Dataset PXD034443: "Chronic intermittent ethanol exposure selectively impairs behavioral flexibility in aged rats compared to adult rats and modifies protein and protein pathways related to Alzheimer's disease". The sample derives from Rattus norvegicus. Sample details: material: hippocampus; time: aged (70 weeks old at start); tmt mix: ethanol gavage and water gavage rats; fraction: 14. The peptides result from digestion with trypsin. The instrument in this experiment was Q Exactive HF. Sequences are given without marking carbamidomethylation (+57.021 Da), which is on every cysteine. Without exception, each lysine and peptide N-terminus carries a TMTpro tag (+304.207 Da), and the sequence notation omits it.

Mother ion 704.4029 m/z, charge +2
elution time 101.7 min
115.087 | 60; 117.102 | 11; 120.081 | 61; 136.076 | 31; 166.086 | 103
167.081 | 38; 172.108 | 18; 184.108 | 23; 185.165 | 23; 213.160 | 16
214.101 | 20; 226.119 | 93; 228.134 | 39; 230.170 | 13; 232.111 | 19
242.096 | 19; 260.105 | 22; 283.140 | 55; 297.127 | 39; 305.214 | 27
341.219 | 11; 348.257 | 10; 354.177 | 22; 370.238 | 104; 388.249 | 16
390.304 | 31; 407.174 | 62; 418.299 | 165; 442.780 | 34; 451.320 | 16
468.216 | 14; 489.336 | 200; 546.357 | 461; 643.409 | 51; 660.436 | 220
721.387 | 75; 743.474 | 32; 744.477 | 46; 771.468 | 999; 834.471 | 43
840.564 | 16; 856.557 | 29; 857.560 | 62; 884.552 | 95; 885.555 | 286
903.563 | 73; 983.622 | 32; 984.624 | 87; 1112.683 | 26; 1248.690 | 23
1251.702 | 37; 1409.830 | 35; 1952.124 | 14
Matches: {"LAGPQLVQMF": 0.99}
Mods: only the fixed ones; Elemental formula: C59[13C]7H107N13[15N]2O16S; Monoisotopic mass: 1406.7916 Da; Precursor mass error: -0.3 ppm; Share of listed intensity explained: 65%; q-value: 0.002; Cleavage: one end was not made by the enzyme; Residues whose order the peaks leave open: none
Matched peaks: 166.086 y1 | 297.127 y2 | 418.299 b1 | 489.336 b2 | 546.357 b3 | 643.409 b4 | 771.468 b5 | 884.552 b6 | 983.622 b7 | 407.174 y3-H2O | 390.304 a1 | 743.474 a5 | 856.557 a6 | 185.165 internal LV-CO | 213.160 internal LV | 226.119 internal PQ | 228.134 internal VQ | 232.111 internal QM-CO | 260.105 internal QM | 283.140 internal GPQ | 341.219 internal QLV | 354.177 internal AGPQ | 120.081 immonium F | 305.214 intact tag